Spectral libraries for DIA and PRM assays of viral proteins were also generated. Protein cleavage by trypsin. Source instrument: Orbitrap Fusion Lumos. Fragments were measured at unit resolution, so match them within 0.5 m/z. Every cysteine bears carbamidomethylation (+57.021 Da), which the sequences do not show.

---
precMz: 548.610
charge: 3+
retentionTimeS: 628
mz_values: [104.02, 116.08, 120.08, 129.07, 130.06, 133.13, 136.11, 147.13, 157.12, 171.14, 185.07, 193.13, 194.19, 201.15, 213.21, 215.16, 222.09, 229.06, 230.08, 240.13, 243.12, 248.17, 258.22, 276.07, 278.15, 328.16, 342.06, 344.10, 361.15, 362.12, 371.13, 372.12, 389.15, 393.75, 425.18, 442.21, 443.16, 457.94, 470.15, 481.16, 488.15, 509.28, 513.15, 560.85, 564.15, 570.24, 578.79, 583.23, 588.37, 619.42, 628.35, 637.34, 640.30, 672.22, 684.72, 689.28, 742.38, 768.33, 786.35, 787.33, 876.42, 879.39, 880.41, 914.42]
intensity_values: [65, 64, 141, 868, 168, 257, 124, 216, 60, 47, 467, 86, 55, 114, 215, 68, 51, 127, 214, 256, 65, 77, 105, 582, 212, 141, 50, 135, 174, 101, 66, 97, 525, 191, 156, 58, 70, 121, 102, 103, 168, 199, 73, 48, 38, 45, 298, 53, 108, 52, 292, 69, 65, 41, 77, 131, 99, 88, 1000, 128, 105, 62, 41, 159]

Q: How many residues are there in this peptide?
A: Number of residues: 13.

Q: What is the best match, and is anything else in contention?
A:
1) CDIVIEKPTYFMK (very strong)

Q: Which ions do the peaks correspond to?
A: 104.02 = M immonium, 120.08 = F immonium, 129.07 = y1-H2O, 136.11 = Y immonium, 147.13 = y1, 213.21 = y3 2+, 276.07 = b2, 278.15 = y2, 361.15 = a3, 371.13 = b3-H2O, 389.15 = b3, 393.75 = y6 2+, 425.18 = y3, 457.94 = y7 2+, 470.15 = b4-H2O, 488.15 = b4, 578.79 = y9 2+, 583.23 = b5-H2O, 588.37 = y4, 619.42 = y10-H2O 2+, 628.35 = y10 2+, 672.22 = y5-NH3, 689.28 = y5, 742.38 = y12 2+, 768.33 = y6-H2O, 786.35 = y6, 787.33 = y6 M+1, 914.42 = y7

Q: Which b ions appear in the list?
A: b2, b3 and b4.